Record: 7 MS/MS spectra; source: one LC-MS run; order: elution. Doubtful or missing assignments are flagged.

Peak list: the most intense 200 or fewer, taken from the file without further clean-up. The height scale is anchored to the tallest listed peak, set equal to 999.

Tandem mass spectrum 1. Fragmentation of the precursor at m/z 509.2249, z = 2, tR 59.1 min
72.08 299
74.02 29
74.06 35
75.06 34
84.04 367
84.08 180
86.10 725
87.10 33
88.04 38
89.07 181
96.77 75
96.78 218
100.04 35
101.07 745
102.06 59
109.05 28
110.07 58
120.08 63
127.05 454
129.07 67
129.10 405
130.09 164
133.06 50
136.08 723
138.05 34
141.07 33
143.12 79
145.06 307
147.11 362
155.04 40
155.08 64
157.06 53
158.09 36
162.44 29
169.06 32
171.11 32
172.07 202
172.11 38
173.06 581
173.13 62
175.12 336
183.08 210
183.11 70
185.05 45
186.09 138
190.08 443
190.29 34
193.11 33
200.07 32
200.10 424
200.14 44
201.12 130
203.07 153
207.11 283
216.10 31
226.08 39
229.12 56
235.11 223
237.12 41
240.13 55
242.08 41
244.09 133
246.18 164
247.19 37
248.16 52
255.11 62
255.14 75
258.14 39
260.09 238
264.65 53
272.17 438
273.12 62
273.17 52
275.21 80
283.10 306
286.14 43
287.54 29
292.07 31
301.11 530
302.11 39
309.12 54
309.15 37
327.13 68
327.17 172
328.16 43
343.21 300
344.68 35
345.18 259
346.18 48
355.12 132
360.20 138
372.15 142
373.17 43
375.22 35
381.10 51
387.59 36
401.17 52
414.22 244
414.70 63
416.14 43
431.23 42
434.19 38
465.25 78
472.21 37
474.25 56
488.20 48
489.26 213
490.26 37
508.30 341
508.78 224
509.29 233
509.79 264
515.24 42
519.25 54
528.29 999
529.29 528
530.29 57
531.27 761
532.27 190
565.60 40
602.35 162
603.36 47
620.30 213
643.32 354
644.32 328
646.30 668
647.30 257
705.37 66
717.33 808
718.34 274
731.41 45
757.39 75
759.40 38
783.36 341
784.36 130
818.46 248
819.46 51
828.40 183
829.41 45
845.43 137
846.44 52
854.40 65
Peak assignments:
ion	m/z
y1	175.12
y2	272.17
y3	343.21
y4	474.25
y5	531.27
y6	646.30
y7	717.33
b2	173.06
b3	301.11
b4	372.15
y1-NH3	158.09
y2-NH3	255.14
b2-H2O	155.04
b3-H2O	283.10
b4-NH3	355.12
a1	88.04
a2	145.06
a3	273.12
int ADG	244.09
immonium Q-NH3	84.04
immonium Q	101.07
y2 isotope	273.17
y5 isotope	532.27
y6 isotope	647.30
Likeliest peptide: N[Deamidated]GQADGMAPR
P(correct): 98%
Monoisotopic mass: 1016.4345 Da
Measured neutral mass: 1016.435 Da

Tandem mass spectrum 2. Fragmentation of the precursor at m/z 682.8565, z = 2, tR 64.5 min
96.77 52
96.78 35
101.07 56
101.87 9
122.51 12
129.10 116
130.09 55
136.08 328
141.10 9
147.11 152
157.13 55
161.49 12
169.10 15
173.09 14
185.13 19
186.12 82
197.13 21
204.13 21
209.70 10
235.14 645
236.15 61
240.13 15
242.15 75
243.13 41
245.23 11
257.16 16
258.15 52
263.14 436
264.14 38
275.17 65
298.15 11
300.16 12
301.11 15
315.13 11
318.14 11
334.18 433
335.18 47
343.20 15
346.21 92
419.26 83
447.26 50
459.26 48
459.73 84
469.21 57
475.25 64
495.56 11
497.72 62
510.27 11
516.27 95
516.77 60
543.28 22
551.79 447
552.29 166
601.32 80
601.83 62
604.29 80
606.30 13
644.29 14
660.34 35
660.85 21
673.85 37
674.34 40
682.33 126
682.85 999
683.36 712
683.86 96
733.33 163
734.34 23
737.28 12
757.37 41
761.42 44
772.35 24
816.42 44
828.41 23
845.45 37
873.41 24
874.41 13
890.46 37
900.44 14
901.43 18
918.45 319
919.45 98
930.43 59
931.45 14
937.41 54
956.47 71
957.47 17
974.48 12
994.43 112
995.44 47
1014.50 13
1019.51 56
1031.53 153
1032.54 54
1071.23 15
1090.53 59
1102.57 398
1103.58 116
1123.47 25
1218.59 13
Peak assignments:
ion	m/z
y1	147.11
y2	275.17
y3	346.21
y4	475.25
y5	604.29
y6	733.33
y7	918.45
y7^2	459.73
y8	1031.53
y8^2	516.27
y9	1102.57
y9^2	551.79
y10^2	601.32
b2	263.14
b3	334.18
b4	447.26
b6	761.42
b7	890.46
b8	1019.51
b9	1090.53
b10	1218.59
y1-H2O	129.10
y1-NH3	130.09
y2-H2O	257.16
y2-NH3	258.15
y7-H2O	900.44
y7-NH3	901.43
y8-NH3	1014.50
y9-NH3^2	543.28
a2	235.14
a4	419.26
p-H2O^2	673.85
p-NH3^2	674.34
p^2	682.85
int AI-CO	157.13
int AI	185.13
immonium Q	101.07
immonium Y	136.08
a2 isotope	236.15
b2 isotope	264.14
b3 isotope	335.18
y8^2 isotope	516.77
y9^2 isotope	552.29
y10^2 isotope	601.83
p^2 isotope	683.36
p^2 2nd isotope	683.86
y6 isotope	734.34
y7 isotope	919.45
y8 isotope	1032.54
y9 isotope	1103.58
Likeliest peptide: YVAIK[Carbamidomethyl]EEEAQK
P(correct): 75%
Could also be: something unlisted [25%]
Measured neutral mass: 1363.698 Da

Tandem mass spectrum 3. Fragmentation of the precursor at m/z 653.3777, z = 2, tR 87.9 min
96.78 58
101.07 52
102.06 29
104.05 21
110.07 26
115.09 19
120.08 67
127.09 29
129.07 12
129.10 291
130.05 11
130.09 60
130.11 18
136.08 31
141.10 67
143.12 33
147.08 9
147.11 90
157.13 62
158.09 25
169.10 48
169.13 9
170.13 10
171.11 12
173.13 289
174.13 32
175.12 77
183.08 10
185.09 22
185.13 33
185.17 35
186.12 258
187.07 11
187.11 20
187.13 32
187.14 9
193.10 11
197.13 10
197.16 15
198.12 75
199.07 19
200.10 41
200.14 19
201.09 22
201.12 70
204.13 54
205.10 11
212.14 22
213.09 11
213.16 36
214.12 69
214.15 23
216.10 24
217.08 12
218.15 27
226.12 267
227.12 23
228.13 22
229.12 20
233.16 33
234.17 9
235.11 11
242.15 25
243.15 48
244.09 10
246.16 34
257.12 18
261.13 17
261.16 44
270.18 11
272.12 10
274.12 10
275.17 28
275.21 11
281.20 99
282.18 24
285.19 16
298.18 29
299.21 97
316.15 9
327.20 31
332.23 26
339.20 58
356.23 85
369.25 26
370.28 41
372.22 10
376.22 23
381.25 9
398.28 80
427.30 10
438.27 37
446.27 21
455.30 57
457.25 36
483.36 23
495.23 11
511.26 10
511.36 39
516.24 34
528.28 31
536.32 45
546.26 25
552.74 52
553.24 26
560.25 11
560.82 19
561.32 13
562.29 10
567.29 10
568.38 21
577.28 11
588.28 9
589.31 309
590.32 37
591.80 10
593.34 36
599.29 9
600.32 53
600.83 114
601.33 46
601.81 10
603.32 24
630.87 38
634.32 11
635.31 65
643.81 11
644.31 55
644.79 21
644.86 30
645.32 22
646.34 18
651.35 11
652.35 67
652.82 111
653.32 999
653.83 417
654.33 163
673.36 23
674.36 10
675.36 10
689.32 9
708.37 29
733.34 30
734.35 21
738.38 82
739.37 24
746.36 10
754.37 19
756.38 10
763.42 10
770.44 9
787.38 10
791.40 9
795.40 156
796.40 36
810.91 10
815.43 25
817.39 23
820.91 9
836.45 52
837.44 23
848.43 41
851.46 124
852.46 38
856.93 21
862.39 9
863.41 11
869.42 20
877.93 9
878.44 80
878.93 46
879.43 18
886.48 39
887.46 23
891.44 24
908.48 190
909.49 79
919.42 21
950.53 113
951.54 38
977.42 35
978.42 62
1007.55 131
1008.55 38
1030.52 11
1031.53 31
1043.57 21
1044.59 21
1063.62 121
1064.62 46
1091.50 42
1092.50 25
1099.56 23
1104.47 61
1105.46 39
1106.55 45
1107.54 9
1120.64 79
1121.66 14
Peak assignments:
ion	m/z
y1	147.11
y2	332.23
y3	446.27
y4	593.34
y5	708.37
y6	795.40
y7	908.48
y8	1007.55
y9	1120.64
y9^2	560.82
b2	186.12
b3	299.21
b4	398.28
b5	511.36
y1-H2O	129.10
y1-NH3	130.09
b2-NH3	169.10
b3-H2O	281.20
b3-NH3	282.18
b4-NH3	381.25
a4	370.28
a5	483.36
p-NH3^2	644.86
int LSD	316.15
immonium F	120.08
y1-H2O isotope	130.11
b2 isotope	187.13
y9^2 isotope	561.32
y6 isotope	796.40
y7 isotope	909.49
y8 isotope	1008.55
Likeliest peptide: GKLVLSDFNK[Carbamidomethyl]K
P(correct): 70%
Could also be: something unlisted [30%]
Measured neutral mass: 1304.741 Da

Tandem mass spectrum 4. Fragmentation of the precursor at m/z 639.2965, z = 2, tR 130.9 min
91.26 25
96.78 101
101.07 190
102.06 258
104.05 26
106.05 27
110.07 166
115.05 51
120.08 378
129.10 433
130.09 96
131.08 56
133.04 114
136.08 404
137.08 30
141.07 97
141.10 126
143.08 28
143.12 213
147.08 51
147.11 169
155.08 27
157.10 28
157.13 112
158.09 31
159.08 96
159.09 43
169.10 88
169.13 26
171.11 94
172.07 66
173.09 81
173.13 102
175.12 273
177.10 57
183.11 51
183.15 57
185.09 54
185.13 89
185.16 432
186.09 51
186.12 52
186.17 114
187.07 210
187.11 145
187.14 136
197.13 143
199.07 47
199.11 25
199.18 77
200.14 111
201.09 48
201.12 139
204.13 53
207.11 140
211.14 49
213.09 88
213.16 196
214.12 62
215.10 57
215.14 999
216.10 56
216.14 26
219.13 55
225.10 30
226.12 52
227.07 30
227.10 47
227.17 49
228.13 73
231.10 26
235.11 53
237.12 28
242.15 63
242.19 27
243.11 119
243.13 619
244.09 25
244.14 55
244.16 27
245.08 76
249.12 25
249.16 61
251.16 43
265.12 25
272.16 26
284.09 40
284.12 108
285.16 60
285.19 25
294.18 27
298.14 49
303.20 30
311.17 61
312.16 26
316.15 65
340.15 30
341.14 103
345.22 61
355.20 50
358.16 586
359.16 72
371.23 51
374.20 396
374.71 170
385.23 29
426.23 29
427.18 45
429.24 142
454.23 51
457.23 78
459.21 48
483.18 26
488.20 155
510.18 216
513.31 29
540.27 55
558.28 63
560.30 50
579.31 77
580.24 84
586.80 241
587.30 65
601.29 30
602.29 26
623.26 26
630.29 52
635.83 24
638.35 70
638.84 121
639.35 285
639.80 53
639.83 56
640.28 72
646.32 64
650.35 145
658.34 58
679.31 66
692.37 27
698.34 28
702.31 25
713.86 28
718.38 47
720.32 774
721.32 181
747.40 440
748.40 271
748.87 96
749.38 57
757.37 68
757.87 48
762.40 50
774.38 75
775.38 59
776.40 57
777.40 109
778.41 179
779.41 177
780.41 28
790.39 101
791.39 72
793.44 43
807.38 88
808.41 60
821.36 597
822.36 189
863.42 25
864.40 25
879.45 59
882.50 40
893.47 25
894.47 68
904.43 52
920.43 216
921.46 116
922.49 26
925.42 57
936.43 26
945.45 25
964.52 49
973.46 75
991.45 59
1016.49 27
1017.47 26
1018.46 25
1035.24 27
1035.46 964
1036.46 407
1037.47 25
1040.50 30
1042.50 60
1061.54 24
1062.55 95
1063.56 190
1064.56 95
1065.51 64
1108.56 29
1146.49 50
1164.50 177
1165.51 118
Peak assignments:
ion	m/z
y2	227.07
y3	284.09
y5	510.18
y6	623.26
y7	720.32
y8	821.36
y9	920.43
y10	1035.46
y11	1164.50
b2	243.13
b3	358.16
b4	457.23
b5	558.28
y7-H2O	702.31
y11-H2O	1146.49
b3-H2O	340.15
b5-H2O	540.27
a2	215.14
a4	429.24
p-H2O^2	630.29
int PEG	284.12
int DVT-H2O	298.14
int DVT	316.15
immonium E	102.06
a2 isotope	216.14
b2 isotope	244.14
b3 isotope	359.16
y7 isotope	721.32
y10 isotope	1036.46
y10 2nd isotope	1037.47
y11 isotope	1165.51
Likeliest peptide: LEDVTPLPEGEG and a sodium ion in place of a proton (+21.982 Da), position not fixed by the fragments
P(correct): 90%
Measured neutral mass: 1276.578 Da

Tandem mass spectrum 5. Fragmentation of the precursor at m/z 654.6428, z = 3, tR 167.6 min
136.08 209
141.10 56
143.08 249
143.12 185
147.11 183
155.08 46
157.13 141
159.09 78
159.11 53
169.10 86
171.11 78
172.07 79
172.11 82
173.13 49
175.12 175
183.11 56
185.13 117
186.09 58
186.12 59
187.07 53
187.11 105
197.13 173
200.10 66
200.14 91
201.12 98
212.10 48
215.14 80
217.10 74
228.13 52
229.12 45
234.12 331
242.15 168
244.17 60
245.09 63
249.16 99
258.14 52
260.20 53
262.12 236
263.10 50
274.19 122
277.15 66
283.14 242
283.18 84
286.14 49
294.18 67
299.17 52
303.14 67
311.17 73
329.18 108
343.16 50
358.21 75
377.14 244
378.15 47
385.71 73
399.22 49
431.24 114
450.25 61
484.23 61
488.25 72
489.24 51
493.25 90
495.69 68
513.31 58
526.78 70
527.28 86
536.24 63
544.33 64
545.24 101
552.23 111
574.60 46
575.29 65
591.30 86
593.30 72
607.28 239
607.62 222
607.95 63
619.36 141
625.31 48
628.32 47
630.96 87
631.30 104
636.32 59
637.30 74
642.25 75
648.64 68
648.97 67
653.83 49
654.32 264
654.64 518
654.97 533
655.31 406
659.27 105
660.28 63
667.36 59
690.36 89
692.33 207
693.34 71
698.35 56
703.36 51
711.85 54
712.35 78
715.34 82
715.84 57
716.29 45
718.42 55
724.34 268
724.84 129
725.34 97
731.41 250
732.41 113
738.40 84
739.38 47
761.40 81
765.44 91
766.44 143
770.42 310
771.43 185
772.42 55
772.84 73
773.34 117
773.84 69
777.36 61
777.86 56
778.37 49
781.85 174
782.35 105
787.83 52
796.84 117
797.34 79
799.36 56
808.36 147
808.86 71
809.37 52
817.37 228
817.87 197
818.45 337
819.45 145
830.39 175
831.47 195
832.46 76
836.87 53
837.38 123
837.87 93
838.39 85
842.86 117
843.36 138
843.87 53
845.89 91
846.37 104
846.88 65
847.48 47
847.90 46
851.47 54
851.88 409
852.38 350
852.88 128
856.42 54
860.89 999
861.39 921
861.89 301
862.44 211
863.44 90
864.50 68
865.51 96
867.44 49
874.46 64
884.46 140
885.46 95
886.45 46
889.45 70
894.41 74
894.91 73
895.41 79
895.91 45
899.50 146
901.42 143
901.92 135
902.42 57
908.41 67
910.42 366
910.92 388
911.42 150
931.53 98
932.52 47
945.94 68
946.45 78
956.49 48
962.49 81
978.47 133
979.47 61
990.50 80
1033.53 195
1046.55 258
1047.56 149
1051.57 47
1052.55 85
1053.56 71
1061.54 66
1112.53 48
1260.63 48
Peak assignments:
ion	m/z
y1	147.11
y2	260.20
y13^2	637.30
y15^2	724.34
y16^2	781.85
y17^2	817.37
y18^2	860.89
y19^2	910.42
y19^3	607.28
y20^2	945.94
y20^3	630.96
b2	143.08
b3	242.15
b4	329.18
y4-NH3^2	201.12
y11-NH3	1112.53
y15-H2O^2	715.34
y16-H2O^2	772.84
y16-NH3^2	773.34
y18-H2O^2	851.88
y19-H2O^2	901.42
b4-H2O	311.17
p-H2O^3	648.64
p^3	654.64
int GGG	172.07
int IGG	228.13
int AVS	258.14
y19^3 isotope	607.62
y19^3 2nd isotope	607.95
y20^3 isotope	631.30
p-H2O^3 isotope	648.97
p^3 isotope	654.97
p^3 2nd isotope	655.31
y15-H2O^2 isotope	715.84
y15^2 isotope	724.84
y15^2 2nd isotope	725.34
y16^2 isotope	782.35
y17^2 isotope	817.87
y18-H2O^2 isotope	852.38
y18-H2O^2 2nd isotope	852.88
y18^2 isotope	861.39
y18^2 2nd isotope	861.89
y19-H2O^2 isotope	901.92
y19-H2O^2 2nd isotope	902.42
y19^2 isotope	910.92
y19^2 2nd isotope	911.42
y20^2 isotope	946.45
Likeliest peptide: AAVSADSSGSFIGGGELASLK + a calcium ion in place of two protons (+37.947 Da) (site open)
P(correct): 40%
Could also be: something unlisted [60%]
Measured neutral mass: 1960.907 Da

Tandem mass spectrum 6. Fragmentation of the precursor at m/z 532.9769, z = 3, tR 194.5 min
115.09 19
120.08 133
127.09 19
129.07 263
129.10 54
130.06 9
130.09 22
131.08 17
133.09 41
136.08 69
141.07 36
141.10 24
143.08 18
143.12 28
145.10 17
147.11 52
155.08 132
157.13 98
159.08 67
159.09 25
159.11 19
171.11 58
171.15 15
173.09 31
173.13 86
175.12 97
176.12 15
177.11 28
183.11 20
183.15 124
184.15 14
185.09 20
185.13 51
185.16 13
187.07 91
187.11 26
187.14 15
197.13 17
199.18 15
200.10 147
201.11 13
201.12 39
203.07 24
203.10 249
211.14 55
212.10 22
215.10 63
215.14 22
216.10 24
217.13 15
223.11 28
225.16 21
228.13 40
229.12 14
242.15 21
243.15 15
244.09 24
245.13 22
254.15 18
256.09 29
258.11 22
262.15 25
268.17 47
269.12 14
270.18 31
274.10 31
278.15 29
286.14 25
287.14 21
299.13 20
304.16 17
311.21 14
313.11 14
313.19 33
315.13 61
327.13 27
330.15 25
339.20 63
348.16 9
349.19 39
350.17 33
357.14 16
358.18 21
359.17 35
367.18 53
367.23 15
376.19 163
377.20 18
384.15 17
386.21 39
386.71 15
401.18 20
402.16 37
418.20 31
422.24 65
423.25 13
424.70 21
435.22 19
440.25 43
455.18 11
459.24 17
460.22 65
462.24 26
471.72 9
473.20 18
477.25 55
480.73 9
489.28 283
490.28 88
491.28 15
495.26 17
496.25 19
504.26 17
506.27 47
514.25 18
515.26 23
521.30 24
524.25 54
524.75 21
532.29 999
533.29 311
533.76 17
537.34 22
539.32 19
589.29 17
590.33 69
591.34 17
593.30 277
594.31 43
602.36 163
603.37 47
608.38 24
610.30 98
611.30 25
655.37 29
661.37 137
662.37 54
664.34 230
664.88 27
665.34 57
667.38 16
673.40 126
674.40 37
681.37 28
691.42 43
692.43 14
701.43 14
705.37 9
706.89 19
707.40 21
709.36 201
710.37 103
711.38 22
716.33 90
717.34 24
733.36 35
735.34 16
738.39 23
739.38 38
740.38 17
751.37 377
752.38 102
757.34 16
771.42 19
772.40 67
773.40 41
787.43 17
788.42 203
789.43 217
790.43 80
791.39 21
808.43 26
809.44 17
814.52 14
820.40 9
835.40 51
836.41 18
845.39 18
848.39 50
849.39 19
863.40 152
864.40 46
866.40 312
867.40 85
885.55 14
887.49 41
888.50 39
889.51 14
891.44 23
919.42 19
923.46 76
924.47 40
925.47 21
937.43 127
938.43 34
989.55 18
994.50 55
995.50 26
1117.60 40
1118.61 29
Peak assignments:
ion	m/z
y1	147.11
y2	278.15
y3	349.19
y4	477.25
y5	590.33
y6	661.37
y7	789.43
y9	989.55
y11	1117.60
b2	171.11
b3	270.18
b4	367.23
b6	537.34
b7	608.38
y1-H2O	129.10
y1-NH3	130.09
y4-H2O	459.24
y7-NH3	772.40
y13-H2O^2	655.37
a2	143.12
y5 isotope	591.34
y6 isotope	662.37
y7-NH3 isotope	773.40
y7 isotope	790.43
y11 isotope	1118.61
Likeliest peptide: LGVPIGATVQAIQAMK
P(correct): 90%
Monoisotopic mass: 1595.9069 Da
Measured neutral mass: 1595.909 Da

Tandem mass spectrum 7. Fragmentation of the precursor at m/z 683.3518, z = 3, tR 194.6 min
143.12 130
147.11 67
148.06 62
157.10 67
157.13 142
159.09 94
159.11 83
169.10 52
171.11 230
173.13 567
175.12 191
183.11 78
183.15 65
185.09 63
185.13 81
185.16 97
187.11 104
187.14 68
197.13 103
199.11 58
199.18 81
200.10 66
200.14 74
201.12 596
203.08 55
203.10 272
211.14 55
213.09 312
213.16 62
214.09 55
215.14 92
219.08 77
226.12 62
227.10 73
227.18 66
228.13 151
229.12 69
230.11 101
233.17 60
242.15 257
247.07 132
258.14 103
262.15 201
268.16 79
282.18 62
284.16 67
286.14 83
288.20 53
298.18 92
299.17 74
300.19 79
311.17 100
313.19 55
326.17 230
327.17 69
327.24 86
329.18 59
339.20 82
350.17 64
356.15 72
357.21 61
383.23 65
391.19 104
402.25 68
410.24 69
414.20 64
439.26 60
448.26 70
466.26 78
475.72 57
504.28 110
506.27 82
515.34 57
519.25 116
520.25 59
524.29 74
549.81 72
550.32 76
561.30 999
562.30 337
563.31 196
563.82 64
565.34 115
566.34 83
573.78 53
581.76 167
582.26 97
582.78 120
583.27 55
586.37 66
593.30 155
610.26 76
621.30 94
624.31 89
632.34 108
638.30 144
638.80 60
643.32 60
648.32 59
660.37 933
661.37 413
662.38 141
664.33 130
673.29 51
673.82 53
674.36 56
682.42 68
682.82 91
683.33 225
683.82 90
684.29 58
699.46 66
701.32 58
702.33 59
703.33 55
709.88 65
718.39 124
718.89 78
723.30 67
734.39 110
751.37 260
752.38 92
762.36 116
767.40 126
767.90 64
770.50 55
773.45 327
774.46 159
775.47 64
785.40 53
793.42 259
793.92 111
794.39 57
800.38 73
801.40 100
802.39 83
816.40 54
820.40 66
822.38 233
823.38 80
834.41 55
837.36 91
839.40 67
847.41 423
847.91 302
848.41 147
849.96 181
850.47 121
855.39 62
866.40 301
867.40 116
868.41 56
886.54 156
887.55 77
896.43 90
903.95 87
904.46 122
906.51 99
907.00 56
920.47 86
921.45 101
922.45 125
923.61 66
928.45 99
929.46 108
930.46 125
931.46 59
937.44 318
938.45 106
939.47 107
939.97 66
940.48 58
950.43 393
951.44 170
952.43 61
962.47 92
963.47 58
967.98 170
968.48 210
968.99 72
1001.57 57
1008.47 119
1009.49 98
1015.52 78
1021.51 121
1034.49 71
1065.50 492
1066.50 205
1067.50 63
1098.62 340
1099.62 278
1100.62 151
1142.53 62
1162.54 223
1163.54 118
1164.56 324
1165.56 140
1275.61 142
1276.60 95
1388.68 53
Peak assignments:
ion	m/z
y1	175.12
y2	262.15
y3	391.19
y4	504.28
y5	561.30
y6	660.37
y7	773.45
y8	886.54
y9	1001.57
y10	1098.62
y10^2	549.81
y14^2	767.40
y15^2	847.41
y16^2	903.95
y17^2	939.47
y18^2	967.98
b2	171.11
b3	242.15
b7	723.30
b8	822.38
b9	950.43
b12	1275.61
b13	1388.68
y17-H2O^2	930.46
a2	143.12
a8	794.39
int AVQ	299.17
int PDL	326.17
int PDLI	439.26
y10^2 isotope	550.32
y5 isotope	562.30
y5 2nd isotope	563.31
y6 isotope	661.37
y6 2nd isotope	662.38
y14^2 isotope	767.90
b8 isotope	823.38
y15^2 isotope	847.91
y15^2 2nd isotope	848.41
y8 isotope	887.55
y16^2 isotope	904.46
y17^2 isotope	939.97
y17^2 2nd isotope	940.48
b9 isotope	951.44
b9 2nd isotope	952.43
y18^2 isotope	968.48
y18^2 2nd isotope	968.99
y10 isotope	1099.62
y10 2nd isotope	1100.62
b12 isotope	1276.60
Likeliest peptide: LGAIC[Carbamidomethyl]DAVQPDLIVGIESR and a sodium ion in place of a proton (+21.982 Da), position not fixed by the fragments
P(correct): 90%
Measured neutral mass: 2047.034 Da

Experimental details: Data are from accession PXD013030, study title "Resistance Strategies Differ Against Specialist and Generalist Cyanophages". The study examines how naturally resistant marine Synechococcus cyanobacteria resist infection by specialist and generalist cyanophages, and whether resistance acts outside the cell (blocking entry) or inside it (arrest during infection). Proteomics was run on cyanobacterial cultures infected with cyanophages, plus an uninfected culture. The enzyme used for digestion was trypsin. Mass spectrometer: Q Exactive. Fragmentation method: HCD.